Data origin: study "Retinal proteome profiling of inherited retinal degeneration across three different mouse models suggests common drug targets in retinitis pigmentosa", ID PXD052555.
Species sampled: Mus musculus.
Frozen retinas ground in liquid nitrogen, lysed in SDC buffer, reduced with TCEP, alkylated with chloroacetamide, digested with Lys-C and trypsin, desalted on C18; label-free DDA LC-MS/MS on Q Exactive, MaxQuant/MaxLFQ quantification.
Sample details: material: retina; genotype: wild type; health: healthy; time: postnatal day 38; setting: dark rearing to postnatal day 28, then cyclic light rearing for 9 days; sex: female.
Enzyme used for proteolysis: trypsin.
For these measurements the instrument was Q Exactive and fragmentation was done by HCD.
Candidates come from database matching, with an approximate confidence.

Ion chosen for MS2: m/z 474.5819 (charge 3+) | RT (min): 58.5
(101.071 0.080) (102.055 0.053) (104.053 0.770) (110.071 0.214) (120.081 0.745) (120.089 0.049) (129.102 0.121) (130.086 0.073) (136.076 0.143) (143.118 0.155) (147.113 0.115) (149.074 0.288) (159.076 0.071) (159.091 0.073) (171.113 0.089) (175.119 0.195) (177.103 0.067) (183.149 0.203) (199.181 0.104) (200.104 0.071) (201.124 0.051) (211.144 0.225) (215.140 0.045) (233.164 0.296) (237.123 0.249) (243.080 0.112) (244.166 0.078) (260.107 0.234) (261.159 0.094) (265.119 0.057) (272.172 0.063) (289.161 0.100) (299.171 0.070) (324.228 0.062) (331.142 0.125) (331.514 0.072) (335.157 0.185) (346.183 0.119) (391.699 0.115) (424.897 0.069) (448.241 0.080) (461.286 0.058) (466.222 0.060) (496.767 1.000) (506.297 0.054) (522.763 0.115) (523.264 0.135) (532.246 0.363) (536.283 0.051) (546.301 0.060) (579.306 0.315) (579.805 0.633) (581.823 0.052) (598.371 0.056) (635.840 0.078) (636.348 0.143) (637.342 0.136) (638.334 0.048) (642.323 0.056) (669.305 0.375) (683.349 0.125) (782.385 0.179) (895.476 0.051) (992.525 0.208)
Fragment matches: 496.767 [y9++] | 104.053 [immonium M] | 669.305 [y6] | 532.246 [y5] | 260.107 [b2] | 211.144 [PL internal] | 110.071 [immonium H] | 992.525 [y9] | 183.149 [PL-CO internal] | 175.119 [y1] | 335.157 [y6++] | 782.385 [y7] | 143.118 [AV-CO internal] | 331.142 [b3] | 346.183 [y3] | 391.699 [y7++] | 243.080 [b2-NH3] | 289.161 [y2] | 171.113 [AV internal] | 101.071 [immonium Q] | 448.241 [y8++] | 200.104 [QA internal] | 299.171 [QAV internal] | 324.228 [PLL internal] | 546.301 [y10++] | 461.286 [PLLH internal] | 102.055 [immonium E] | 581.823 [y11++] | 895.476 [y8]
Proposed sequence: MQAVPLLHGEGNR
Chance of being right: 99%
Modified residues: none
Calculated mass: 1420.7245 Da
Explained intensity: 53%
Bond coverage: 10 of 12
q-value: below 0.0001
Protein match: Aryl-hydrocarbon-interacting protein-like 1 (Aipl1, Q924K1)
Taxon: Mus musculus
Neutral mass: 1420.724 Da